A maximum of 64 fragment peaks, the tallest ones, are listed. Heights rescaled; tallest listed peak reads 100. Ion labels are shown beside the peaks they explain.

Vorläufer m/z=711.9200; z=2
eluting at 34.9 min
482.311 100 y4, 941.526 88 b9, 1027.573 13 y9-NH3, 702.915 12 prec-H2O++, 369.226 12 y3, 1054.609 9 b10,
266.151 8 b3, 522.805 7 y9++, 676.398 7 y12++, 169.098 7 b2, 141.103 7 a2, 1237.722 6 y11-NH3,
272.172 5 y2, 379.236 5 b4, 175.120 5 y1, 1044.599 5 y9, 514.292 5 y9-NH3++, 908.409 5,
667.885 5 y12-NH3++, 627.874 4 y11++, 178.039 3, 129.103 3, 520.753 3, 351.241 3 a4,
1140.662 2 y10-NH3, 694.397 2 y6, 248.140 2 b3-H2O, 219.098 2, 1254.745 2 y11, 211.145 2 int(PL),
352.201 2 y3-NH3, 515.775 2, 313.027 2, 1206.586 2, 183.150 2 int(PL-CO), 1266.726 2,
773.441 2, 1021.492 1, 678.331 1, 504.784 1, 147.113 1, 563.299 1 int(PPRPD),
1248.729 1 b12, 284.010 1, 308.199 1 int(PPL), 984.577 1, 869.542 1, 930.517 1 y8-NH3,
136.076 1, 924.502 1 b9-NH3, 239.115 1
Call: APPLPPRPDLPPR - 0.99
PTMs: none | Calculated mass: 1421.8143 Da | Mass error: +7.8 ppm | Bond coverage: 9 of 12

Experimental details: organism=Homo sapiens. Fragmentation mode: HCD.